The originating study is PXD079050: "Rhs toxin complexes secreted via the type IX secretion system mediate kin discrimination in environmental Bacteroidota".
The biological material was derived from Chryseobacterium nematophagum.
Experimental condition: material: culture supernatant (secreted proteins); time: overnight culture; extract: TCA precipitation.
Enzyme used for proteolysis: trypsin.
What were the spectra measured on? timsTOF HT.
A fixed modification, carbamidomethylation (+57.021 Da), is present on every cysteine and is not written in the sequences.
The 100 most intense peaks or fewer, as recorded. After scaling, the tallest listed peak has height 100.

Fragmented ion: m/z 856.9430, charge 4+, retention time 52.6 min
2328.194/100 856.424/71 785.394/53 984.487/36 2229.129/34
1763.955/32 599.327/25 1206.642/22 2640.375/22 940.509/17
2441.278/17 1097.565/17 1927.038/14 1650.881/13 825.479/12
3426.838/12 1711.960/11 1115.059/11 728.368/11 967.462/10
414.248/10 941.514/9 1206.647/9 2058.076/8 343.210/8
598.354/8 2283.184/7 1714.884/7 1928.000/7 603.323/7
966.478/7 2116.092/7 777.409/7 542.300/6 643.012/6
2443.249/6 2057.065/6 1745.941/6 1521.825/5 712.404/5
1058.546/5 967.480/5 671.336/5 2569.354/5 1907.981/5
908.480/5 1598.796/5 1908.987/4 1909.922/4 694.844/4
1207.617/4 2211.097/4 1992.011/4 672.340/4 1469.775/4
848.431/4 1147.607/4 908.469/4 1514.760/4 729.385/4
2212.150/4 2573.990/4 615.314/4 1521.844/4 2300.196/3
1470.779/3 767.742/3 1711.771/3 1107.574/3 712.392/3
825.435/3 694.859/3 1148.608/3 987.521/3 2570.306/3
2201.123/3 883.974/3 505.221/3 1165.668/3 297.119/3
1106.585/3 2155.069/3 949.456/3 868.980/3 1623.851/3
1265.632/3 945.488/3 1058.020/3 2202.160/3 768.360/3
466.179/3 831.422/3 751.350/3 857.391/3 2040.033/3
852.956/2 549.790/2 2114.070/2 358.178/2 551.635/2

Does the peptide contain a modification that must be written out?
No, none to report.

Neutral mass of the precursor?
Multiplying (m/z − 1.00728) by 4 gives a neutral mass of 3423.743 Da.

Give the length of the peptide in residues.
32 residues long.

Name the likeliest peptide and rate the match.
GALDKINLDPKEVQEIYMGNVLQAGEGQAPAR, secure

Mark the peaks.
343.210	y3
414.248	y4
466.179	int. YMGN
542.300	y5
598.354	b6
599.327	y6
643.012	b17+++
712.404	b7
728.368	y7
768.360	y8-NH3
785.394	y8
825.479	b8
831.422	y16++
940.509	b9
941.514	b9 isotope
966.478	y10-H2O
967.462	y10-NH3
967.480	y10-H2O isotope
984.487	y10
1097.565	y11
1115.059	b20++
1165.668	b11
1521.825	b14
1650.881	b15
1745.941	b16-H2O
1763.955	b16
1927.038	b17
2040.033	b18-H2O
2058.076	b18
2114.070	y20-NH3
2201.123	a20
2211.097	b20-H2O
2229.129	b20
2300.196	a21
2328.194	b21
2441.278	b22
2569.354	b23
2640.375	b24

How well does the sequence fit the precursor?
The computed m/z is 856.9437; the error is therefore -0.8 ppm.

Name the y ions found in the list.
y3, y4, y5, y6, y7, y8, y10, y11 and y16.

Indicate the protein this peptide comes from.
acetyl-CoA C-acetyltransferase (D1632_11825, A0A3M7L8M0), residues 36 to 67.